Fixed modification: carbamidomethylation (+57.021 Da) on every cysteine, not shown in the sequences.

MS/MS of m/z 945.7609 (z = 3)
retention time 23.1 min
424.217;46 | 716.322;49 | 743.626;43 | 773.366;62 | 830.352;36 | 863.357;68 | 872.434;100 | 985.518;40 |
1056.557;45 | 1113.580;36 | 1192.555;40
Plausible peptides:
- KGETEEVVIAGPTCDSADIM(ox)YENYK 0.90
Chemical formula: C120H187N29O46S2
Theoretical neutral mass: 2834.2626 Da
Explained intensity: 79%
Bond coverage: 8 of 24
Observed mass: 2834.261 Da
Fragment annotation: 424.217 -> y3, 716.322 -> y5, 773.366 -> b7, 863.357 -> y6, 872.434 -> b8, 985.518 -> b9, 1056.557 -> b10, 1113.580 -> b11

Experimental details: The sample: material: biological traces on historical clothing; extract: SDS-PAGE single band, trypsin digest. Digestion: trypsin. Instrument used: Orbitrap Astral.